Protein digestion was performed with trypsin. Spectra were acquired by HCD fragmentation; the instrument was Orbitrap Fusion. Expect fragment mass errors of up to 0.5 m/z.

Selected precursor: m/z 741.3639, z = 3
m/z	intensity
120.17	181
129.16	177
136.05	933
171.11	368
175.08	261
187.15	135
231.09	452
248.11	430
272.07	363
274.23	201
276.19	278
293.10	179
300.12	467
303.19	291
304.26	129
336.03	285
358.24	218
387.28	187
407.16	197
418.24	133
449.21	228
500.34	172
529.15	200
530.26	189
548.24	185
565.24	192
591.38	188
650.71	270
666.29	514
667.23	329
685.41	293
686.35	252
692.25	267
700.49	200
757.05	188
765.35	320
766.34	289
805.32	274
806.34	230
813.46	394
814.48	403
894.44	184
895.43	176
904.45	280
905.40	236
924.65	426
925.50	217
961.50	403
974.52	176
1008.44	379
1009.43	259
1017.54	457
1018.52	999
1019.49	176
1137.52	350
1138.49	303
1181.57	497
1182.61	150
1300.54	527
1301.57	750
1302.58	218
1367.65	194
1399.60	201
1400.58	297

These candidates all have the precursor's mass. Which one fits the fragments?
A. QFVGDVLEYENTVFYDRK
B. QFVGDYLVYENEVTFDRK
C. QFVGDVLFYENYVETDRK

QFVGDYLVYENEVTFDRK, option B.

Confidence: confident, 99%
Peak annotations:
mz,ion
120.17,imm. F
136.05,imm. Y
248.11,a2
274.23,b5 2+ or y4-H2O 2+
276.19,b2
303.19,y2
418.24,y3
529.15,b5-H2O
548.24,y4-NH3
565.24,y4
650.71,y10 2+
666.29,y5
692.25,b6-H2O
700.49,y11 2+
757.05,y12 2+
765.35,y6
805.32,b7-H2O
894.44,y7
904.45,b8-H2O
924.65,y15 2+
1008.44,y8
1009.43,y8 isotope
1137.52,y9
1138.49,y9 isotope
1300.54,y10
1399.60,y11